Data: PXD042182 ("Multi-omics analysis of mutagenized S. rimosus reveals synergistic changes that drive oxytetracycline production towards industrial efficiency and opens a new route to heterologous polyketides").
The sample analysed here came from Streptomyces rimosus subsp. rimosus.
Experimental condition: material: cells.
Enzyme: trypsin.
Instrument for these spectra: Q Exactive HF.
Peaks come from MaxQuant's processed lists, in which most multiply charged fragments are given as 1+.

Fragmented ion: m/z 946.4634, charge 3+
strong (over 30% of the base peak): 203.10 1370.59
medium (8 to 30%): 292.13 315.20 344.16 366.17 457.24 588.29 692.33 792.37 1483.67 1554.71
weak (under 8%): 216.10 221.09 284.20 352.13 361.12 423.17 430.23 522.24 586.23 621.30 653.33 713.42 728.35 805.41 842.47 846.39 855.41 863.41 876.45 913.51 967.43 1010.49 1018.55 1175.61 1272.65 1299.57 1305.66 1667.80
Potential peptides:
1. TNQIMGFAFC[Carbamidomethyl]EALALIGIVMGYAYPS, 0.99
Modified residues: carbamidomethylation on C10; Formula: C130H197N29O36S3; Theoretical neutral mass: 2836.3638 Da; Mass error: +1.6 ppm; Intensity explained: 74%; Bond coverage: 14 of 25; Protein: ATP synthase subunit c (atpE, A0ABY3Z047); Residues: 54-79; Species: Streptomyces rimosus; Neutral mass: 2836.368 Da; Residues the ladder does not order: T1-N2, G6-F7, C10-E11, I16-A23, P25-S26
Annotation:
- 203.10: y2
- 216.10: b2
- 221.09: int(GY)
- 284.20: int(LIG)
- 292.13: int(GYA)
- 344.16: b3
- 352.13: int(MGY)
- 361.12: int(C[Carbamidomethyl]EA)
- 366.17: y3
- 423.17: int(MGYA)
- 457.24: b4
- 588.29: b5
- 792.37: b7
- 846.39: b8-NH3
- 863.41: b8
- 1010.49: b9
- 1299.57: b11
- 1370.59: b12
- 1483.67: b13
- 1554.71: b14
- 1667.80: b15